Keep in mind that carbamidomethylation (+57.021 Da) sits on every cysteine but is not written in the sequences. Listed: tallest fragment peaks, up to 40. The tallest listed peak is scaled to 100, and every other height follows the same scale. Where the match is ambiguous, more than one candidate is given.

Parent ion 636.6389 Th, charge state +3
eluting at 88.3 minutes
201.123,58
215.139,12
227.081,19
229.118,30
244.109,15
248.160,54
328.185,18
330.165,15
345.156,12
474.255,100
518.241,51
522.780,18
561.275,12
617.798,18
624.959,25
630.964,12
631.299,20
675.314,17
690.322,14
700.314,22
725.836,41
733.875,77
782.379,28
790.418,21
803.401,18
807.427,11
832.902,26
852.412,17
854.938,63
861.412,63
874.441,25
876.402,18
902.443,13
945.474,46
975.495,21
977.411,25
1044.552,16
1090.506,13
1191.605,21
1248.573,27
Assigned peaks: y2 +TK 248.160, y4 +PQ[Deamidated] 474.255, y8 975.495, y10^2+ +CV 617.798, y11^2+ +D 675.314, y12^2+ +T 725.836, y13^2+ +L 782.379, y14^2+ +T 832.902, y15^2+ +G 861.412, b2 +WG 244.109, b3 +T 345.156, y4-17^2+ 229.118, y15-18^2+ 852.412, p-17^3+ 630.964, internal-TL 215.139, internal-LTD 330.165, p-17^3+ iso1 631.299
Call: WGTLTDCVVMRDPQ[Deamidated]TK (confidence 99%)
PTMs: deamidation on Q14 | Molecular formula: C81H130N22O27S2 | Mass error: +1.6 ppm | Explained intensity: 44% | Bonds covered: 9 of 15 | Precursor neutral mass: 1906.895 Da

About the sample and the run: In terms of species, the sample is from Homo sapiens. The sample: run type: fraction series; material: cell lysate tryptic digest; method: 2D SCX-RP UHPLC-MS/MS, long gradients; fraction: SCX 50 mM salt step. Protease: trypsin. These are HCD spectra.